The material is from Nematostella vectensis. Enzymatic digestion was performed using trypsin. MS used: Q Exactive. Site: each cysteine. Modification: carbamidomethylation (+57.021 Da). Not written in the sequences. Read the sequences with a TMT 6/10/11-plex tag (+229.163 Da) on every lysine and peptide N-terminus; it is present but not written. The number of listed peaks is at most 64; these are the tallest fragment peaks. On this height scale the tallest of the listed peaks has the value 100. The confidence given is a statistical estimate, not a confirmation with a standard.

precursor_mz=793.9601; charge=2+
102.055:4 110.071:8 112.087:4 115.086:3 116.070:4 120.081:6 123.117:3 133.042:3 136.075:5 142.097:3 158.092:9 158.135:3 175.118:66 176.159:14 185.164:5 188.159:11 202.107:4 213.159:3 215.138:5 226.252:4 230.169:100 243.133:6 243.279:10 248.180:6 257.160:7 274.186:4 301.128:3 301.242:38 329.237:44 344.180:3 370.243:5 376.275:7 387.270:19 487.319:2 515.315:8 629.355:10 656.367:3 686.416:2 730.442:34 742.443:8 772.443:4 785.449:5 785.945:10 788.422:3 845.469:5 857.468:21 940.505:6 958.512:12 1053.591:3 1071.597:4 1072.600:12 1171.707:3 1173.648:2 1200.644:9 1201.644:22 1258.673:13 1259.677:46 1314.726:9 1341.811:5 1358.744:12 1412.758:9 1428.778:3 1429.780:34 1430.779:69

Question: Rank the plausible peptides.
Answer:
1. VWNLDTLELVR | almost certain, 99%

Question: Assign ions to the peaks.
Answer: {"imm E": 102.055, "imm R-NH3": 112.087, "y1-NH3+": 158.092, "y1+": 175.118, "internal-LV-CO": 185.164, "internal-LV": 213.159, "internal-TL": 215.138, "tag ion": 230.169, "internal-LE": 243.133, "y2-NH3+": 257.160, "y2+": 274.186, "internal-WN": 301.128, "a1+": 301.242, "b1+": 329.237, "internal-TLE": 344.180, "y3-NH3+": 370.243, "y3+": 387.270, "a2+": 487.319, "b2+": 515.315, "b3+": 629.355, "y6+": 730.442, "b4+": 742.443, "precursor-NH3++": 785.449, "y7+": 845.469, "b5+": 857.468, "b6-H2O+": 940.505, "b6+": 958.512, "b7-H2O+": 1053.591, "b7+": 1071.597, "y9+": 1072.600, "b8+": 1200.644, "y10+": 1258.673}

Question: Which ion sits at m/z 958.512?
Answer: That peak, m/z 958.512, is b6+: the first 6 residues (VWNLDT), charge 1+.

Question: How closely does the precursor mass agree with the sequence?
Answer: The theoretical value, m/z 793.9588, yields a relative error of +1.6 ppm.